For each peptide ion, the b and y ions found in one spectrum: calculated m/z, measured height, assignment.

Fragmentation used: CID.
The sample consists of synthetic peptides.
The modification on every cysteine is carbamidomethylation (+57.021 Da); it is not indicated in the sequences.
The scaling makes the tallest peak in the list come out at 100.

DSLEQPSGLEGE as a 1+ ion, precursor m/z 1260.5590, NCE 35
```text
(445.193 1) "b4"
(447.209 1) "y4"
(504.230 1) "y5"
(573.251 2) "b5"
(591.262 1) "y6"
(670.304 9) "b6"
(688.315 100) "y7"
(757.336 4) "b7"
(814.358 4) "b8"
(816.373 18) "y8"
(927.442 30) "b9"
(945.416 7) "y9"
(1056.484 42) "b10"
(1058.500 5) "y10"
(1113.506 16) "b11"
(1145.532 7) "y11"
```

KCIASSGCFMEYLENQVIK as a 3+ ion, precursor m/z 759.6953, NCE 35
```text
(237.131 1) "b4++"
(244.166 1) "y4++"
(260.197 8) "y2"
(289.133 1) "b2"
(301.187 2) "y5++"
(324.163 1) "b6++"
(352.673 1) "b7++"
(359.265 6) "y3"
(365.708 1) "y6++"
(402.217 2) "b3"
(422.250 2) "y7++"
(473.254 6) "b4"
(487.324 9) "y4"
(503.782 9) "y8++"
(506.223 4) "b9++"
(560.286 8) "b5"
(568.303 5) "y9++"
(571.743 7) "b10++"
(601.367 32) "y5"
(636.265 20) "b11++"
(647.318 12) "b6"
(704.340 9) "b7"
(707.358 11) "y11++"
(717.796 25) "b12++"
(730.409 54) "y6"
(774.338 16) "b13++"
(787.373 4) "y12++"
(815.884 11) "y13++"
(843.493 26) "y7"
(859.400 6) "y14++"
(864.370 11) "b8"
(895.881 15) "b15++"
(902.916 6) "y15++"
(938.434 7) "y16++"
(959.910 16) "b16++"
(994.976 6) "y17++"
(1006.557 21) "y8"
(1011.439 10) "b9"
(1065.986 100) "b18++"
(1074.992 6) "y18++"
(1135.599 8) "y9"
(1142.479 4) "b10"
(1266.640 2) "y10"
(1271.522 5) "b11"
(1434.585 1) "b12"
(1547.669 1) "b13"
(1573.739 1) "y12"
(1630.760 1) "y13"
(1676.712 1) "b14"
```

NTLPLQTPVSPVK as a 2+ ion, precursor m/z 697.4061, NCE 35
```text
(216.098 4) "b2"
(246.181 1) "y2"
(329.182 12) "b3"
(343.234 3) "y3"
(364.221 1) "y7++"
(426.235 1) "b4"
(428.250 1) "y8++"
(430.266 4) "y4"
(484.792 1) "y9++"
(529.334 1) "y5"
(533.319 19) "y10++"
(539.319 1) "b5"
(589.861 26) "y11++"
(626.387 9) "y6"
(640.385 1) "y12++"
(667.377 6) "b6"
(727.435 8) "y7"
(768.425 4) "b7"
(855.493 4) "y8"
(865.478 3) "b8"
(964.546 4) "b9"
(968.578 2) "y9"
(1051.578 3) "b10"
(1065.630 100) "y10"
(1148.631 1) "b11"
(1178.714 5) "y11"
(1247.699 4) "b12"
(1279.762 1) "y12"
```

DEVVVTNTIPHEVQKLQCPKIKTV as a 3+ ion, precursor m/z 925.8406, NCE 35
```text
(343.234 1) "y6++"
(344.145 15) "b3"
(347.229 1) "y3"
(423.249 1) "y7++"
(443.214 16) "b4"
(460.313 1) "y4"
(487.279 1) "y8++"
(542.282 5) "b5"
(588.408 1) "y5"
(603.312 1) "b11++"
(643.330 4) "b6"
(671.897 1) "y11++"
(685.461 5) "y6"
(717.367 1) "b13++"
(721.432 7) "y12++"
(757.373 3) "b7"
(781.396 4) "b14++"
(785.953 4) "y13++"
(845.444 10) "b15++"
(845.491 10) "y7"
(854.482 10) "y14++"
(858.420 14) "b8"
(901.986 8) "b16++"
(903.009 68) "y15++"
(959.551 10) "y16++"
(966.015 4) "b17++"
(971.504 2) "b9"
(973.550 3) "y8"
(1010.075 17) "y17++"
(1046.031 4) "b18++"
(1068.557 4) "b10"
(1086.634 4) "y9"
(1094.557 2) "b19++"
(1117.620 100) "y19++"
(1158.604 18) "b20++"
(1167.154 87) "y20++"
(1205.616 1) "b11"
(1214.729 3) "y10"
(1215.146 3) "b21++"
(1216.688 39) "y21++"
(1266.223 8) "y22++"
(1279.194 6) "b22++"
(1329.718 1) "b23++"
(1330.744 1) "y23++"
(1334.659 2) "b12"
(1342.787 1) "y11"
(1433.727 1) "b13"
(1441.856 1) "y12"
(1561.786 1) "b14"
(1570.899 1) "y13"
(1689.881 1) "b15"
(1805.010 1) "y15"
(1931.023 1) "b17"
```

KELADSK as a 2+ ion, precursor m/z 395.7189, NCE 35
```text
(147.113 3) "y1"
(210.608 1) "y4++"
(221.637 1) "b4++"
(234.145 94) "y2"
(258.145 1) "b2"
(267.150 1) "y5++"
(279.150 1) "b5++"
(331.671 1) "y6++"
(349.172 1) "y3"
(371.229 2) "b3"
(420.209 2) "y4"
(442.266 1) "b4"
(533.293 12) "y5"
(557.293 100) "b5"
(644.325 6) "b6"
(662.336 28) "y6"
```

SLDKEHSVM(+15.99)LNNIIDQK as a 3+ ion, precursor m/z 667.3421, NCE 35
```text
(195.603 1) "y3++"
(201.123 2) "b2"
(275.171 19) "y2"
(287.148 1) "b5++"
(316.150 3) "b3"
(355.677 7) "b6++"
(390.198 19) "y3"
(399.193 6) "b7++"
(422.730 2) "y7++"
(444.245 2) "b4"
(448.727 8) "b8++"
(479.272 3) "y8++"
(503.282 27) "y4"
(522.245 12) "b9++"
(552.790 12) "y9++"
(573.288 6) "b5"
(578.787 15) "b10++"
(602.324 7) "y10++"
(616.366 11) "y5"
(635.808 25) "b11++"
(692.830 15) "b12++"
(710.347 13) "b6"
(714.369 6) "y12++"
(730.409 15) "y6"
(749.372 35) "b13++"
(778.891 7) "y13++"
(797.379 13) "b7"
(805.914 28) "b14++"
(842.938 15) "y14++"
(844.452 27) "y7"
(863.427 100) "b15++"
(896.447 12) "b8"
(900.451 47) "y15++"
(927.457 14) "b16++"
(957.536 15) "y8"
(1043.483 4) "b9"
(1104.572 16) "y9"
(1156.567 2) "b10"
(1203.640 1) "y10"
(1270.610 2) "b11"
(1290.672 2) "y11"
(1384.653 1) "b12"
```

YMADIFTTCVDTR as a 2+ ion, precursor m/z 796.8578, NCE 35
```text
(276.167 15) "y2"
(295.111 7) "b2"
(366.148 3) "b3"
(376.174 1) "y6++"
(391.194 7) "y3"
(426.698 1) "y7++"
(481.175 14) "b4"
(490.262 6) "y4"
(500.232 1) "y8++"
(556.774 2) "y9++"
(594.259 31) "b5"
(614.287 2) "y10++"
(649.806 4) "y11++"
(650.293 26) "y5"
(715.326 1) "y12++"
(741.328 21) "b6"
(751.340 31) "y6"
(842.375 9) "b7"
(852.388 49) "y7"
(943.423 7) "b8"
(999.456 100) "y8"
(1103.454 4) "b9"
(1112.541 16) "y9"
(1202.522 6) "b10"
(1227.567 11) "y10"
(1298.604 21) "y11"
(1317.549 10) "b11"
(1418.597 2) "b12"
(1429.645 1) "y12"
```

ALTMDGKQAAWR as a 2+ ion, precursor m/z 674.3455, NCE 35
```text
(286.176 12) "b3"
(359.184 1) "b7++"
(361.198 12) "y2"
(380.217 2) "y6++"
(408.727 11) "y7++"
(417.217 2) "b4"
(423.213 1) "b8++"
(432.235 13) "y3"
(466.241 16) "y8++"
(494.250 1) "b10++"
(503.272 24) "y4"
(531.761 36) "y9++"
(532.244 36) "b5"
(582.285 100) "y10++"
(587.290 3) "b11++"
(589.265 4) "b6"
(631.331 44) "y5"
(638.827 11) "y11++"
(717.360 5) "b7"
(759.426 12) "y6"
(816.448 54) "y7"
(845.419 8) "b8"
(916.456 6) "b9"
(931.474 47) "y8"
(987.493 7) "b10"
(1062.515 16) "y9"
(1163.563 14) "y10"
(1173.572 6) "b11"
(1276.647 1) "y11"
```

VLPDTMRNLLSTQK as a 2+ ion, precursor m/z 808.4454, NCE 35
```text
(275.171 1) "y2"
(310.213 1) "b3"
(376.219 4) "y3"
(402.235 1) "y7++"
(407.218 1) "b7++"
(425.239 1) "b4"
(463.251 9) "y4"
(464.239 2) "b8++"
(480.285 1) "y8++"
(526.287 1) "b5"
(545.805 1) "y9++"
(576.335 5) "y5"
(577.324 2) "b10++"
(596.329 15) "y10++"
(620.840 5) "b11++"
(657.328 1) "b6"
(671.363 1) "b12++"
(689.419 3) "y6"
(702.369 100) "y12++"
(735.393 2) "b13++"
(758.911 9) "y13++"
(813.429 1) "b7"
(927.472 2) "b8"
(959.563 3) "y8"
(1040.556 6) "b9"
(1090.604 2) "y9"
(1153.640 21) "b10"
(1191.651 2) "y10"
(1240.672 8) "b11"
(1306.678 1) "y11"
(1341.719 6) "b12"
(1403.731 11) "y12"
(1469.778 5) "b13"
(1516.815 1) "y13"
```

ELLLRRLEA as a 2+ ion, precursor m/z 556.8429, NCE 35
```text
(219.098 1) "y2"
(243.134 10) "b2"
(313.205 1) "b5++"
(322.696 1) "y5++"
(332.182 1) "y3"
(356.218 3) "b3"
(379.238 2) "y6++"
(391.256 18) "b6++"
(435.780 6) "y7++"
(447.798 13) "b7++"
(469.302 1) "b4"
(488.283 11) "y4"
(492.322 100) "y8++"
(512.319 89) "b8++"
(625.403 5) "b5"
(644.384 2) "y5"
(757.468 1) "y6"
(781.504 1) "b6"
(870.552 1) "y7"
(894.588 1) "b7"
(983.636 1) "y8"
(1023.631 1) "b8"
```

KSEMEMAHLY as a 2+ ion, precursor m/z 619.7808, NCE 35
```text
(182.081 1) "y1"
(216.134 1) "b2"
(295.165 11) "y2"
(345.177 2) "b3"
(432.224 10) "y3"
(447.696 1) "y7++"
(472.702 100) "b8++"
(476.217 1) "b4"
(503.261 4) "y4"
(529.244 83) "b9++"
(605.260 4) "b5"
(634.302 6) "y5"
(736.300 3) "b6"
(763.344 4) "y6"
(807.338 22) "b7"
(894.385 7) "y7"
(944.396 34) "b8"
(1023.427 4) "y8"
(1057.480 4) "b9"
(1110.459 23) "y9"
```

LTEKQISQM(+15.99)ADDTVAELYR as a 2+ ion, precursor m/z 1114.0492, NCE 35
```text
(338.182 3) "y2"
(344.182 2) "b3"
(451.266 20) "y3"
(472.277 5) "b4"
(538.276 1) "b9++"
(541.262 1) "y9++"
(580.309 15) "y4"
(600.335 24) "b5"
(631.308 1) "b11++"
(650.298 2) "y11++"
(651.346 37) "y5"
(688.822 1) "b12++"
(713.419 40) "b6"
(714.327 10) "y12++"
(739.346 1) "b13++"
(750.414 15) "y6"
(757.843 1) "y13++"
(800.451 10) "b7"
(851.462 79) "y7"
(878.415 2) "y15++"
(888.920 1) "b16++"
(928.510 14) "b8"
(966.489 76) "y8"
(1006.983 23) "y17++"
(1026.993 1) "b18++"
(1057.507 13) "y18++"
(1075.545 14) "b9"
(1146.582 5) "b10"
(1152.553 38) "y10"
(1261.609 32) "b11"
(1299.589 30) "y11"
(1376.636 39) "b12"
(1427.647 13) "y12"
(1477.684 5) "b13"
(1514.679 100) "y13"
(1576.752 15) "b14"
(1627.763 40) "y14"
(1647.789 8) "b15"
(1755.822 20) "y15"
(1776.832 13) "b16"
(1883.917 1) "y16"
(1889.916 6) "b17"
```

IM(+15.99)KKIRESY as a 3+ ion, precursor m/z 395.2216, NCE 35
```text
(182.081 9) "y1"
(195.114 1) "b3++"
(259.162 3) "b4++"
(261.127 5) "b2"
(269.113 3) "y2"
(277.632 1) "y4++"
(334.174 1) "y5++"
(398.156 3) "y3"
(398.222 3) "y6++"
(458.276 8) "b7++"
(462.269 51) "y7++"
(517.317 2) "b4"
(535.787 100) "y8++"
(554.257 4) "y4"
(630.401 1) "b5"
(667.341 6) "y5"
(786.502 1) "b6"
(795.436 4) "y6"
(915.544 1) "b7"
(923.531 1) "y7"
```

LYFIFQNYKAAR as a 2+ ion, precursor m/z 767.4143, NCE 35
```text
(246.156 3) "y2"
(277.155 17) "b2"
(317.193 9) "y3"
(361.701 1) "y6++"
(424.223 29) "b3"
(445.288 9) "y4"
(499.264 18) "y8++"
(537.307 6) "b4"
(555.806 21) "y9++"
(608.352 14) "y5"
(609.321 4) "b9++"
(629.341 87) "y10++"
(644.840 1) "b10++"
(680.358 1) "b11++"
(684.376 5) "b5"
(710.872 25) "y11++"
(722.394 37) "y6"
(812.434 3) "b6"
(850.453 41) "y7"
(926.477 2) "b7"
(997.521 100) "y8"
(1089.540 5) "b8"
(1110.605 24) "y9"
(1217.635 2) "b9"
(1257.674 15) "y10"
(1288.672 5) "b10"
(1359.710 7) "b11"
(1420.737 1) "y11"
```